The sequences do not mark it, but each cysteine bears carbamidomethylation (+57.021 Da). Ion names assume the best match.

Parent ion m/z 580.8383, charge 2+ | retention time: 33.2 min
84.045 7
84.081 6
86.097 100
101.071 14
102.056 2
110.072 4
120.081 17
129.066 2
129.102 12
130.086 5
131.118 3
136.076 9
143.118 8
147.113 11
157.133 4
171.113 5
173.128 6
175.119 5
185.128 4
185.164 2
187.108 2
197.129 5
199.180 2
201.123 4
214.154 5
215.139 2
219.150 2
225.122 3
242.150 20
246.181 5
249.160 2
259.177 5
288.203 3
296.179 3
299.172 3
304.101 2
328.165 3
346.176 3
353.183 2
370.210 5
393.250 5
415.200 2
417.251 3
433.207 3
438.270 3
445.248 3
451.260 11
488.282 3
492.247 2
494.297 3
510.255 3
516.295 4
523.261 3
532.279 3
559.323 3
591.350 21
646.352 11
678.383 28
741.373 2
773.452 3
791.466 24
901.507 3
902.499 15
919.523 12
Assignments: imm. Q-17 84.05, imm. K-17 84.08, imm. L/I 86.10, a2 101.07, imm. F 120.08, b2 129.07, y1-18 129.10, y1-17 130.09, int GI-28 143.12, y1 147.11, int GI 171.11, int LS-28 173.13, int LS 201.12, a3 214.15, b3 242.15, y2 246.18, y5^2 296.18, int GIQ 299.17, int PTF-18 328.17, int PTF 346.18, b4-17 353.18, b4 370.21, y3 393.25, int SPTF 433.21, int PTFV 445.25, y8-18^2 451.26, y4 494.30, y5 591.35, y6 678.38, y7-18 773.45, y7 791.47, y8-18 901.51, y8-17 902.50, y8 919.52
Proposed peptides:
1. AGIQLSPTFVK (0.99)
Modifications: none
Elemental formula: C54H89N13O15
Calculated mass: 1159.6601 Da
Precursor error: +1.7 ppm
Bond coverage: 9 of 10
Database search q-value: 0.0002

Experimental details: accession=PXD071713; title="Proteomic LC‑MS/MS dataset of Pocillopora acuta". The sample was prepared from Pocillopora acuta. Sample details: material: whole larvae (pool of 10); time: stage 4 settler. Cleavage enzyme: trypsin. Fragmentation was carried out by HCD, with Q Exactive HF as the instrument.